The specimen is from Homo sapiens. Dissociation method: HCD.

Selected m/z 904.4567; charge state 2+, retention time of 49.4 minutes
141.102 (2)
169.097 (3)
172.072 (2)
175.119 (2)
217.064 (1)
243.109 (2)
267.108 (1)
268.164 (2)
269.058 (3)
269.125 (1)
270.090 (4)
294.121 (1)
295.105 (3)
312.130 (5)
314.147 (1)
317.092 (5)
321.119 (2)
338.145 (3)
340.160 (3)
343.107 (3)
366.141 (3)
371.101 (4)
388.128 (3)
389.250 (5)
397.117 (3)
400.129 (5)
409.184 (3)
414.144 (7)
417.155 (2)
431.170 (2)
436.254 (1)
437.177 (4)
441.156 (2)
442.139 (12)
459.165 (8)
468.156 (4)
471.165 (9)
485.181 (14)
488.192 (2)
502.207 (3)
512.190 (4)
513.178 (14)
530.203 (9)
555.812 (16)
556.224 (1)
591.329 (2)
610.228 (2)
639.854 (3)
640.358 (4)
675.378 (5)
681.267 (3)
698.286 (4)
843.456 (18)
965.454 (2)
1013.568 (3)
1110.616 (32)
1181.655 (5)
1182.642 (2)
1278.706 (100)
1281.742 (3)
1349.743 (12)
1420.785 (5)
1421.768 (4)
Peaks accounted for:
m/z 175.119: y1 +R
m/z 389.250: y3 +LT
m/z 843.456: y7
m/z 1013.568: y9 +GL
m/z 1110.616: y10 +P
m/z 555.812: y10 2+
m/z 1181.655: y11 +A
m/z 591.329: y11 2+
m/z 1278.706: y12 +P
m/z 639.854: y12 2+
m/z 1349.743: y13 +A
m/z 675.378: y13 2+
m/z 1420.785: y14 +A
m/z 317.092: b2 +(ac)-NC(cam)
m/z 388.128: b3 +A
m/z 459.165: b4 +A
m/z 530.203: b5 +A
m/z 698.286: b7 +PA
m/z 965.454: b10 +PGL
m/z 371.101: b3-NH3
m/z 441.156: b4-H2O
m/z 442.139: b4-NH3
m/z 512.190: b5-H2O
m/z 513.178: b5-NH3
m/z 610.228: b6-NH3
m/z 681.267: b7-NH3
m/z 431.170: a4
m/z 502.207: a5
m/z 141.102: AP-CO internal
m/z 169.097: AP internal
m/z 268.164: PGL internal
m/z 436.254: PAPGL internal
m/z 640.358: y12 2+ isotope
Top candidate: (ac)-NC(cam)AAAPAPGLPLEDLTR
Probability correct: 99%
PTMs: acetylation on the N-terminus and carbamidomethylation on C2 | Backbone bonds with an ion: 10 of 16 | From protein: PR domain zinc finger protein 1 (PRDM1, O75626) | Protein positions: 709-725 | Neutral mass: 1806.899 Da | Residues the ladder does not order: N1-C2, G9-L10, P11-D14, L15-T16